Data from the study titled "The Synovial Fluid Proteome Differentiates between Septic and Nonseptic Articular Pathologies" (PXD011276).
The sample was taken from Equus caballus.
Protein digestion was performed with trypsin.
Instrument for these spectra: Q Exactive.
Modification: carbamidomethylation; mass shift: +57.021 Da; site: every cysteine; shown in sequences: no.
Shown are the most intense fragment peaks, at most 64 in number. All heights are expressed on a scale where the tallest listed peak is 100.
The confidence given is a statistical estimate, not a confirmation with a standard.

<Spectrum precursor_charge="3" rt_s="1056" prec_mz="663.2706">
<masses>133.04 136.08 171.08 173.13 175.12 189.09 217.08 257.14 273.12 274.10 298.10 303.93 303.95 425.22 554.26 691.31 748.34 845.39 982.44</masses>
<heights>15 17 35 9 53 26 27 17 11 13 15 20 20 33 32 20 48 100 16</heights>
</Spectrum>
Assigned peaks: y1 +R 175.12 | y3 +SY 425.22 | y4 +E 554.26 | y5 +H 691.31 | y6 +G 748.34 | y7 +P 845.39 | y8 +H 982.44 | b2 +TD 217.08 | b3 +G 274.10 | a2 189.09 | int. CH 298.10 | imm C(cam) 133.04 | imm Y 136.08
Proposed peptide: TDGCQHFCHPGHESYR
Match confidence: 0.99
Runners-up: -
Elemental formula: C82H114N28O27S2; Monoisotopic mass: 1986.7850 Da; Error: +2.5 ppm; Bonds covered: 9 of 15; Source protein: Vitamin K-dependent protein Z (PROZ, F6SR87); Residues: 133-148; Species: Equus caballus; Neutral mass: 1986.790 Da